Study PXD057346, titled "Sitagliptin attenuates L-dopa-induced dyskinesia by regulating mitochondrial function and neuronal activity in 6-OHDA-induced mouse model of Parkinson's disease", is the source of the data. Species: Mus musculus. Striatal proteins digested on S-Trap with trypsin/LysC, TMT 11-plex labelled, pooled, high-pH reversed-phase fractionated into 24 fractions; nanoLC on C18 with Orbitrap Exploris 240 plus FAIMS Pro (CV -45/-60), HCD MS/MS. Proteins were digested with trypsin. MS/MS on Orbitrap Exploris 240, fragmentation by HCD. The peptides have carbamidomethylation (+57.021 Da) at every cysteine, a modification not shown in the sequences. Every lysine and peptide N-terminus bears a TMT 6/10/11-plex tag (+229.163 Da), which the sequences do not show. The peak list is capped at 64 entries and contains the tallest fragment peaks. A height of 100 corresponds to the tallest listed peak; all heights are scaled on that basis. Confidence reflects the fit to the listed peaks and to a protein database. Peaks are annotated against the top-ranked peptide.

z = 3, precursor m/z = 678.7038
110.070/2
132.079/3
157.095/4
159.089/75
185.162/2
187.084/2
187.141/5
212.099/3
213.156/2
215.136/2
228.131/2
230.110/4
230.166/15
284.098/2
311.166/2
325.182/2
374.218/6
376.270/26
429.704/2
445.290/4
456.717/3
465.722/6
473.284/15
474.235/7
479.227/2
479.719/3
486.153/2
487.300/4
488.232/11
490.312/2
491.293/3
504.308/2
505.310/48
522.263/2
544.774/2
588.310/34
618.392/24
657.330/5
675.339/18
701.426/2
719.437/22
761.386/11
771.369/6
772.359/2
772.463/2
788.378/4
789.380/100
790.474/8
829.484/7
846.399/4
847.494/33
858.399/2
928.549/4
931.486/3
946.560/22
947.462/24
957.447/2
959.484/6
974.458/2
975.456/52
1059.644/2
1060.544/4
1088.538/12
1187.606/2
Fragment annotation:
mz,ion
376.270,y1 +K
505.310,y2 +E
618.392,y3 +L
719.437,y4 +T
790.474,y5 +A
847.494,y6 +G
946.560,y7 +V
1059.644,y8 +I
374.218,b2 +GS
473.284,b3 +V
588.310,b4 +N(+0.98)
675.339,b5 +S
789.380,b6 +N
975.456,b7 +W
1088.538,b8 +I
1187.606,b9 +V
487.300,y2-H2O
701.426,y4-H2O
772.463,y5-H2O
829.484,y6-H2O
928.549,y7-H2O
657.330,b5-H2O
771.369,b6-H2O
772.359,b6-NH3
957.447,b7-H2O
445.290,a3
761.386,a6
947.462,a7
1060.544,a8
157.095,internal VG
185.162,internal IV-CO
187.141,internal TL-CO
212.099,internal GAT-H2O
213.156,internal IV
215.136,internal TL
228.131,internal VGA
230.110,internal GAT
159.089,imm(W)
230.166,whole tag
First choice: GSVN(+0.98)SNWIVGATLEK 99%
Elemental formula: C85[13C]8H150N20[15N]2O28 | Theoretical neutral mass: 2033.1199 Da | Precursor error: -14.9 ppm